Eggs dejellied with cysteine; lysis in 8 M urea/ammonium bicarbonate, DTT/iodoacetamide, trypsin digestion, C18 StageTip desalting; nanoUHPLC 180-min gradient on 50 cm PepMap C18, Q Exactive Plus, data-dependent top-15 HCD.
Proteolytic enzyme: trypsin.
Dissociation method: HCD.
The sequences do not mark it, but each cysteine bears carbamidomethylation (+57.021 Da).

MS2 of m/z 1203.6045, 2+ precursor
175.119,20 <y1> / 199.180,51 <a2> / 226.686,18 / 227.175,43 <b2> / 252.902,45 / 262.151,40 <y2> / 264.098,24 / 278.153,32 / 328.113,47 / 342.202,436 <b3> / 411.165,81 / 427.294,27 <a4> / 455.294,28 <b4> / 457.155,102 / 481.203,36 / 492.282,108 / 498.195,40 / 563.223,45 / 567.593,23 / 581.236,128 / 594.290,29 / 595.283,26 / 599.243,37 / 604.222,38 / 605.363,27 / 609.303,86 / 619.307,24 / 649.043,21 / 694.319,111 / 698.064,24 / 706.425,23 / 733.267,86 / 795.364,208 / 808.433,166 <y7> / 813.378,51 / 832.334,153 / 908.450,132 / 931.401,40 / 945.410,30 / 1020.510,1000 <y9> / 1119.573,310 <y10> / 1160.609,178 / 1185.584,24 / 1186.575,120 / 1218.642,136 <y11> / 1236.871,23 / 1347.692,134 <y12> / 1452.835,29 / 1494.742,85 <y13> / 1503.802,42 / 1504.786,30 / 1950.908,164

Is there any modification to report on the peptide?
None to report.

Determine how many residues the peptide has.
Length: 21 residues.

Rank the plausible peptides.
IIDLVNDEFEVVPDSNFVVSR
Reliability: 90%
Alternatives: none in contention

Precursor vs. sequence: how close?
Taking 1203.6130 as the calculated m/z, the error equals -7.1 ppm.

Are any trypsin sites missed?
None.

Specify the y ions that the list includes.
y1, y2, y7, y9, y10, y11, y12 and y13.